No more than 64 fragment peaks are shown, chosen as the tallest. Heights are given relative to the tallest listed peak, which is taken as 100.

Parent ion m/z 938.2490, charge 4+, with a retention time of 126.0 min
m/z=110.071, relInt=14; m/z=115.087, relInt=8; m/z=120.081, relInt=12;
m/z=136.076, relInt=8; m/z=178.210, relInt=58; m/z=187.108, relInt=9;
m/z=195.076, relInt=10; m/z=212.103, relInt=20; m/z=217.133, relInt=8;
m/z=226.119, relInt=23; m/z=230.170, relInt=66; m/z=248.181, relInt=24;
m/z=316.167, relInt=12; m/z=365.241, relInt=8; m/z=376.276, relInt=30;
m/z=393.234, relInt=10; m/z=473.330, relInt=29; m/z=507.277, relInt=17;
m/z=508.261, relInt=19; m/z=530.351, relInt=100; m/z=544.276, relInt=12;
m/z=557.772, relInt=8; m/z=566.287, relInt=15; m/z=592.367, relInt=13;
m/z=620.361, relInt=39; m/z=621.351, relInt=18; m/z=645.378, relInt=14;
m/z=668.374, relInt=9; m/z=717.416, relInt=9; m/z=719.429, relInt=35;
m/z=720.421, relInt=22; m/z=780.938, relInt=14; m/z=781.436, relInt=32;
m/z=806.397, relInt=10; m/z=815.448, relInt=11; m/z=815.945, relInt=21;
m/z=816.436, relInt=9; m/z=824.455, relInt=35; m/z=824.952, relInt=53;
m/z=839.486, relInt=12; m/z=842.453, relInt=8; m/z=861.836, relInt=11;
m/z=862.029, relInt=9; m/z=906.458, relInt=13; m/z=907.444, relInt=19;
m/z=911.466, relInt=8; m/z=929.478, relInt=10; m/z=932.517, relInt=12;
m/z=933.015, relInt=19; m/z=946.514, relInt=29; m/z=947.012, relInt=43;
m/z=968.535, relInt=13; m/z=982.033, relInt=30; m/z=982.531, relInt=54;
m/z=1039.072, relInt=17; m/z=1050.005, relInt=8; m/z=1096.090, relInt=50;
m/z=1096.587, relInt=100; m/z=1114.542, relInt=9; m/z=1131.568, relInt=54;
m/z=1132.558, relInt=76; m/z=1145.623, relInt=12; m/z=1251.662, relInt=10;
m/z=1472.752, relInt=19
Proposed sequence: (tmt)-YNIVPEK(tmt)EESPFALDVQTVPQTC(cam)DGPK(tmt) at M+1
Confidence: 75%
Competing matches: (tmt)-YNIVPEK(tmt)EESPFALDVQ(deam)TVPQTC(cam)DGPK(tmt) (confidence 5%); another sequence or form (confidence 20%)
Precursor neutral mass: 3748.967 Da (M+1 peak)
Identified fragments (best match):
  120.08 Imm-F
  136.08 Imm-Y
  226.12 internal PQ
  230.17 intact tag
  316.17 internal PFA
  365.24 a1+
  376.28 y1+
  393.23 b1+
  473.33 y2+
  507.28 b2+
  530.35 y3+
  544.28 internal PFALD
  557.77 y8-NH3++
  566.29 y8++
  592.37 a3+
  620.36 b3+
  645.38 y4+
  719.43 b4+
  780.94 b9++
  781.44 b9++ isotope
  815.45 b10-H2O++
  815.95 b10-NH3++
  824.46 b10++
  824.95 b10++ isotope
  906.46 y6+
  929.48 y15++
  946.51 b12++
  947.01 b12++ isotope
  982.03 b13++
  982.53 b13++ isotope
  1096.09 b15++
  1096.59 b15++ isotope
  1114.54 y8-NH3+
  1131.57 y8+
  1145.62 b16++
  1251.66 b18-NH3++

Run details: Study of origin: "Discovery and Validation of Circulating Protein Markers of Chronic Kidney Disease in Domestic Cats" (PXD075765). Species: Felis catus. Proteolytic enzyme: trypsin. MS instrument: Orbitrap Fusion Lumos.